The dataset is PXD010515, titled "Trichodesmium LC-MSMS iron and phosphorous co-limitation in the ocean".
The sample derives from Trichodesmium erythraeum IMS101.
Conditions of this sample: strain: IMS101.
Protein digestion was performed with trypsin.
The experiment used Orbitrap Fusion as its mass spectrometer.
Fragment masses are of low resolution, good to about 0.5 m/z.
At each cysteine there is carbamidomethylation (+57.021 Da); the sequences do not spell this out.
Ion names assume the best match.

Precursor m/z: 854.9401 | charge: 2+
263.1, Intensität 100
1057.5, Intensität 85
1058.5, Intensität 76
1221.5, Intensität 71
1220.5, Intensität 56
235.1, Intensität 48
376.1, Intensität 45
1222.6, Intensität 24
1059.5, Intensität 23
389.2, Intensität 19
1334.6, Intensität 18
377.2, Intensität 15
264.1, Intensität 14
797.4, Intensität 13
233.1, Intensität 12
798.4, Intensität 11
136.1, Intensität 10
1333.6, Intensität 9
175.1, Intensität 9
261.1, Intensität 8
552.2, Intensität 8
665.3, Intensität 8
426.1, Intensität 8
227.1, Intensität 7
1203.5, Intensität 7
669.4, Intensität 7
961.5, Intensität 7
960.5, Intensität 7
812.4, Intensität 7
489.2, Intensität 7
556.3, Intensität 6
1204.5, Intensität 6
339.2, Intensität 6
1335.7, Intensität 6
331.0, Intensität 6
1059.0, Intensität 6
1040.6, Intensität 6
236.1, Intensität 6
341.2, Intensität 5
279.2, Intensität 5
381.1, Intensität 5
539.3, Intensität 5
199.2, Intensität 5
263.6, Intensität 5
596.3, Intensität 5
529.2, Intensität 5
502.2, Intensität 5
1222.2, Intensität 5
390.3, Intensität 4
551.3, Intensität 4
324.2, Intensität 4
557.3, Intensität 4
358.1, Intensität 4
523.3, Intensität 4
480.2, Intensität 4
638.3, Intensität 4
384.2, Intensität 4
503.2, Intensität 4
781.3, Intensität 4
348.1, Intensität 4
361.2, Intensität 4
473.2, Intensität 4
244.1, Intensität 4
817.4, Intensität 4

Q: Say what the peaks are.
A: 175.1: y(1) +R, 556.3: y(4) +YFA, 669.4: y(5) +I, 797.4: y(6) +Q, 960.5: y(7) +Y, 1057.5: y(8) +P, 529.2: y(8)++, 1220.5: y(9) +Y, 1333.6: y(10) +I, 263.1: b(2) +DF, 376.1: b(3) +L, 489.2: b(4) +I, 539.3: y(4)-NH3, 1203.5: y(9)-NH3, 358.1: b(3)-H2O, 235.1: a(2), 348.1: a(3), 136.1: imm. Y, 377.2: b(3) isotope, 1204.5: y(9)-NH3 isotope

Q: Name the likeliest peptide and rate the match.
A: DFLIYPYQIYFAR [confident, 99%]

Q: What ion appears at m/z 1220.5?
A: m/z 1220.5 represents y(9), namely the last 9 residues (YPYQIYFAR), charge 1+.